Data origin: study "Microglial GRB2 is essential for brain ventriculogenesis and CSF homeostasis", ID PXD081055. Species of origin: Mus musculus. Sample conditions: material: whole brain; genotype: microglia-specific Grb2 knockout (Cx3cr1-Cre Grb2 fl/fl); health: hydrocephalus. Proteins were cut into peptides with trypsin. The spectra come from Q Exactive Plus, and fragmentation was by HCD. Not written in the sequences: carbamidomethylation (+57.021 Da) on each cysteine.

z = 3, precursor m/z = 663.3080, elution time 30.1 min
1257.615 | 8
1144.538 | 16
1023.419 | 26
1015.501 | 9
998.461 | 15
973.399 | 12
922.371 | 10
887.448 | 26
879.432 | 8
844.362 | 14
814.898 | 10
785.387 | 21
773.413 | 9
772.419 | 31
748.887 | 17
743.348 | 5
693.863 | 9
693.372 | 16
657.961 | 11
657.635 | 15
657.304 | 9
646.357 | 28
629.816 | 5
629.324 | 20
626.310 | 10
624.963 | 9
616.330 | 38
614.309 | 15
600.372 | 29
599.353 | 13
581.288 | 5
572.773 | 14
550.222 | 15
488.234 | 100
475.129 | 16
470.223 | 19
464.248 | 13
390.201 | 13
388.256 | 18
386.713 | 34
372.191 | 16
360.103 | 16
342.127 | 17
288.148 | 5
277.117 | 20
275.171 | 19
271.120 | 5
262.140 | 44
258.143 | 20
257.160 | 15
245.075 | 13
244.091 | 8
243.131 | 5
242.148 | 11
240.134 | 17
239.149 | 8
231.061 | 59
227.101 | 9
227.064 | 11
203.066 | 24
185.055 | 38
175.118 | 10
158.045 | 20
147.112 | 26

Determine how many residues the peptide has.
Residue count: 17.

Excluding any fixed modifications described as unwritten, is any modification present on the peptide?
Yes. On the peptide: deamidation on N1.

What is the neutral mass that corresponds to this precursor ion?
1986.902 Da [(m/z − 1.00728) × 3].

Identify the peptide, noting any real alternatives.
1. N[Deamidated]DEDQKIEQDGVKPEDK: 0.98

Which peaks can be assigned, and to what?
| m/z | ion |
|---|---|
| 147.112 | y1 |
| 262.140 | y2 |
| 488.234 | y4 |
| 616.330 | y5 |
| 772.419 | y7 |
| 386.713 | y7(2+) |
| 887.448 | y8 |
| 1015.501 | y9 |
| 1144.538 | y10 |
| 572.773 | y10(2+) |
| 1257.615 | y11 |
| 629.324 | y11(2+) |
| 693.372 | y12(2+) |
| 814.898 | y14(2+) |
| 879.432 | y15(2+) |
| 624.963 | y16(3+) |
| 231.061 | b2 |
| 360.103 | b3 |
| 475.129 | b4 |
| 844.362 | b7 |
| 973.399 | b8 |
| 470.223 | y4-H2O |
| 998.461 | y9-NH3 |
| 748.887 | y13-NH3(2+) |
| 203.066 | a2 |
| 657.304 | p-H2O(3+) |
| 657.635 | p-NH3(3+) |
| 227.064 | internal DE-H2O |
| 227.101 | internal PE |
| 243.131 | internal IE |
| 244.091 | internal DQ |
| 245.075 | internal DE |
| 257.160 | internal QK |
| 342.127 | internal PED |